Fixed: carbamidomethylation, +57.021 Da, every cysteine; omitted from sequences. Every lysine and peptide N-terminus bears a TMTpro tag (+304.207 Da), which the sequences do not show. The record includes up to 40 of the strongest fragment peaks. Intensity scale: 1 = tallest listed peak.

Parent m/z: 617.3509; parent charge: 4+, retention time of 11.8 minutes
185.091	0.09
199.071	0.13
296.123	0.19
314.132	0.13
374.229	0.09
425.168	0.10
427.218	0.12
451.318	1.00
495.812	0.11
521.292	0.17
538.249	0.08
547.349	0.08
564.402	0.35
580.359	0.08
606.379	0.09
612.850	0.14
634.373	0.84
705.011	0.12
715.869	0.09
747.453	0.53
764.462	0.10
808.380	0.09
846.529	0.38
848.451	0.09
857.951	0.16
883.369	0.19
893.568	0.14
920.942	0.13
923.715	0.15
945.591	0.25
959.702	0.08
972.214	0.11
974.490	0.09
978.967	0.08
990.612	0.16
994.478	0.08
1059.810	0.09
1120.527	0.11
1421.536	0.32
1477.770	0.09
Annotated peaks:
451.32 → y1
564.40 → y2
893.57 → y5
990.61 → y6
495.81 → y6^2
521.29 → b2
634.37 → b3
747.45 → b4
846.53 → b5
945.59 → b6
606.38 → a3
612.85 → precursor-H2O^4
185.09 → PS internal
296.12 → SEP-H2O internal
314.13 → SEP internal
427.22 → PSEL internal
Best candidate: SELIVVEEGSEPSELIK
Chance of being right: 0.99
Alternatives: none
PTMs: only the fixed ones; Monoisotopic mass: 2465.3762 Da; Precursor error: -0.7 ppm; Matched intensity: 63%; Backbone bonds with an ion: 9 of 16; Protein: Scinderin (SCIN, Q9Y6U3); Taxon: Homo sapiens; Neutral mass: 2465.374 Da; Stretches of unproven order: S1-E2, E7-E11, S13-L15

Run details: This one is from Homo sapiens. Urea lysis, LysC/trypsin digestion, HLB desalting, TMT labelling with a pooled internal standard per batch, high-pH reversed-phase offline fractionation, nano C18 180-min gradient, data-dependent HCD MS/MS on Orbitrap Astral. Experimental condition: run type: fraction series; material: spinal cord tissue; extract: high-pH reversed-phase peptide fraction; fraction: 58. Enzyme used for proteolysis: trypsin. Acquisition details: instrument Orbitrap Astral, fragmentation HCD.